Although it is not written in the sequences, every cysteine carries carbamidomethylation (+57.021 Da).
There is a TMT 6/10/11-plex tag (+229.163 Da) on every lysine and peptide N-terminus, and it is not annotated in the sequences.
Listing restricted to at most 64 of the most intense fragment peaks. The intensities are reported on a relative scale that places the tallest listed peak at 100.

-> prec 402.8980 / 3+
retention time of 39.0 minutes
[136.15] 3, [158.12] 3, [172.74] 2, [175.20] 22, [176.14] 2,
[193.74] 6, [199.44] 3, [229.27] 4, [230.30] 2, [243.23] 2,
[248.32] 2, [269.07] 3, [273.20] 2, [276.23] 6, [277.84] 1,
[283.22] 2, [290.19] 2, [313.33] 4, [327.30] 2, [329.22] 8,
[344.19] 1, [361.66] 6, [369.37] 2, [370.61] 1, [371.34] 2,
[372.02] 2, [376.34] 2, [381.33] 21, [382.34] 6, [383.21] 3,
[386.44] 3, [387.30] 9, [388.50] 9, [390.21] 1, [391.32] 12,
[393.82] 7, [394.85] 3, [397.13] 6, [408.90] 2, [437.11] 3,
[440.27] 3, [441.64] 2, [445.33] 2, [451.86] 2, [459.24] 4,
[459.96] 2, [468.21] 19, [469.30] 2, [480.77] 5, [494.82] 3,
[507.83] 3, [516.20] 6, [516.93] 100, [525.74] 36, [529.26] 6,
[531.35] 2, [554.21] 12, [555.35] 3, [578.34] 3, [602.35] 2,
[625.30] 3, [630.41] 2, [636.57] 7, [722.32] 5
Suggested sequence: RVPAYTDR, 0.99
Modifications: only the fixed ones | Elemental formula: C50[13C]4H88N15[15N]O15 | Precursor mass error: +0.2 ppm | Matched intensity: 45% | Cleavages seen: 6 of 7 | Species: Paratrimastix pyriformis | Measured neutral mass: 1205.672 Da | Stretches of unproven order: T6-D7
Peak assignments: 136.15: Imm-Y, 175.20: y1, 313.33: y5²⁺, 386.44: b1, 391.32: y3, 468.21: b2-NH3, 469.30: b2-NH3+i, 516.93: b7²⁺, 554.21: y4, 555.35: y4+i, 625.30: y5, 722.32: y6

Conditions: Source species: Paratrimastix pyriformis. The study maps the subcellular proteome of the free-living anaerobic flagellate Paratrimastix pyriformis, which has reduced mitochondria, using LOPIT. Differential centrifugation fractions were TMT-labelled, pooled into one multiplex and split into high-pH reversed-phase fractions, to assign proteins to organelles including those of one-carbon folate metabolism. Conditions of this sample: material: cells; tmt channels: differential centrifugation subcellular fractions (LOPIT). Proteolysis: trypsin. Spectra from Orbitrap Fusion, fragmentation method CID. MS2 resolution: low (0.5 m/z tolerance).